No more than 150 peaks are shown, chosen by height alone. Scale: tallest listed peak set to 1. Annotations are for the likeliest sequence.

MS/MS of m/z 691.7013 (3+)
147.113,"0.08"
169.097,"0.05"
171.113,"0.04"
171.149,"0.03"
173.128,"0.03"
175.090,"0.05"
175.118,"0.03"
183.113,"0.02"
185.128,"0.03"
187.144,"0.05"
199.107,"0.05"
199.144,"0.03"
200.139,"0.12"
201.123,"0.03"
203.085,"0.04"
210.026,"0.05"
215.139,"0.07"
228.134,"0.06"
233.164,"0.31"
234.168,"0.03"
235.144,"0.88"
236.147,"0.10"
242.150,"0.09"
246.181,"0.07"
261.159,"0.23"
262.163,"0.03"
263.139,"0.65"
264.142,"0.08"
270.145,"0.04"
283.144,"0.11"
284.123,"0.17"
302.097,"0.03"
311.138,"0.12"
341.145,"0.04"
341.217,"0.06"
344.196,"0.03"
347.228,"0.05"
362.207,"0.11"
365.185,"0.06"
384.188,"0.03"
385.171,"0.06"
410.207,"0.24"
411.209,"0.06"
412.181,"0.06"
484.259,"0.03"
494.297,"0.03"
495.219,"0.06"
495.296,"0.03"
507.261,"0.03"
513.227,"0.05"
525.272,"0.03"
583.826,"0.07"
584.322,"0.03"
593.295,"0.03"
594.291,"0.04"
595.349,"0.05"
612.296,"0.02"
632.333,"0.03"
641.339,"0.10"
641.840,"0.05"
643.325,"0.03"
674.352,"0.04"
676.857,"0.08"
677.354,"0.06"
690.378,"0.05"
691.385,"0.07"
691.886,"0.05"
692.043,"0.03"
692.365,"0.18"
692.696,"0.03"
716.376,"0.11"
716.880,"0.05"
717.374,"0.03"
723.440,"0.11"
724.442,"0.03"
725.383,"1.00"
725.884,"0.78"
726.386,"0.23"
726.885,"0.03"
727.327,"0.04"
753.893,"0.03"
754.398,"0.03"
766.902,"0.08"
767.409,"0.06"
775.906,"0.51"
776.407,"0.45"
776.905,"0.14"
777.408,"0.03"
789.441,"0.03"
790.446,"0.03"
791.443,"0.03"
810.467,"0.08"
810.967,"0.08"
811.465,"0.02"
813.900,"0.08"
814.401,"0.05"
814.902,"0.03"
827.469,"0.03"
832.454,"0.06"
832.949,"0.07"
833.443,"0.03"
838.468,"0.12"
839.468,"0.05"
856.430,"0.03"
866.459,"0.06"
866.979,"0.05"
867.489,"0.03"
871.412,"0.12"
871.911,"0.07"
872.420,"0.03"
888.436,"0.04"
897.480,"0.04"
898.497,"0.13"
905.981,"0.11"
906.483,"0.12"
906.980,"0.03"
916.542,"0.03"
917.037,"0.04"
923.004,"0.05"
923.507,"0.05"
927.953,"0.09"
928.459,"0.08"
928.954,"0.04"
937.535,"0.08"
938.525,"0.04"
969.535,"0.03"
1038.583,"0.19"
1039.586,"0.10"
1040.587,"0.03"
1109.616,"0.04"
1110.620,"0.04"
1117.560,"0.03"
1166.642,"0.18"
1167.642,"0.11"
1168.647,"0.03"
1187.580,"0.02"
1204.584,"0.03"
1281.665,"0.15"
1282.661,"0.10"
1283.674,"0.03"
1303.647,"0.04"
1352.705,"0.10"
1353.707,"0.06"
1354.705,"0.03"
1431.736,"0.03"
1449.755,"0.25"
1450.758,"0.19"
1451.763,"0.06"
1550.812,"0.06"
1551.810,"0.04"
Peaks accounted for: y1 at 147.113; int PA at 169.097; int TP-CO at 171.113; int TV-CO at 173.128; int TV-H2O at 183.113; int IT-CO at 187.144; int TP at 199.107; int TV at 201.123; int IT at 215.139; int FI-CO at 233.164; int FI-CO isotope at 234.168; a2 at 235.144; a2 isotope at 236.147; y2 at 246.181; int FI at 261.159; int FI isotope at 262.163; b2 at 263.139; b2 isotope at 264.142; int TPA at 270.145; int YF-CO at 283.144; int PAD at 284.123; int YF at 311.138; int PADG at 341.145; int FIT-H2O at 344.196; y3 at 347.228; int FIT at 362.207; int TPAD at 385.171; b3 at 410.207; b3 isotope at 411.209; int PADGA at 412.181; y4 at 494.297; int PADGAT at 513.227; int YFIT at 525.272; y11++ at 583.826; y5 at 595.349; y12-H2O++ at 632.333; y12++ at 641.339; y12++ isotope at 641.840; y13++ at 676.857; y13++ isotope at 677.354; y14-H2O++ at 716.376; y14-H2O++ isotope at 716.880; y6 at 723.440; y6 isotope at 724.442; y14++ at 725.383; y14++ isotope at 725.884; y14++ 2nd isotope at 726.386; y14++ 3rd isotope at 726.885; y15-H2O++ at 766.902; y15-H2O++ isotope at 767.409; y15++ at 775.906; y15++ isotope at 776.407; y15++ 2nd isotope at 776.905; y15++ 3rd isotope at 777.408; y16++ at 832.454; y16++ isotope at 832.949; y7 at 838.468; y7 isotope at 839.468; y17++ at 905.981; y17++ isotope at 906.483; y17++ 2nd isotope at 906.980; y8 at 937.535; y9 at 1038.583; y9 isotope at 1039.586; y9 2nd isotope at 1040.587; y10 at 1109.616; y10 isotope at 1110.620; y11 at 1166.642; y11 isotope at 1167.642; y11 2nd isotope at 1168.647; y12 at 1281.665; y12 isotope at 1282.661; y12 2nd isotope at 1283.674; y13 at 1352.705; y13 isotope at 1353.707; y13 2nd isotope at 1354.705; y14-H2O at 1431.736; y14 at 1449.755; y14 isotope at 1450.758; y14 2nd isotope at 1451.763; y15 at 1550.812; y15 isotope at 1551.810
Putative peptide: VYFITPADGATVDKTFTVK - 99%
PTMs: none
Calculated monoisotopic mass: 2072.0830 Da
Explained intensity: 77%
Backbone bonds with an ion: 17 of 18
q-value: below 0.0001
Measured neutral mass: 2072.082 Da

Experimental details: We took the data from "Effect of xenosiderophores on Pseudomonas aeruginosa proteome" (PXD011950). Origin (species): Pseudomonas aeruginosa PAO1. The study asks how Pseudomonas aeruginosa changes its proteome when it senses siderophores made by other microbes (xenosiderophores). PAO1 was grown under iron starvation with or without different xenosiderophores, and cell lysates were analysed by shotgun proteomics in biological triplicates. The sample: strain: PAO1; material: cell lysate; medium: iron-starvation medium. Enzyme used for proteolysis: trypsin. Instrument: Q Exactive.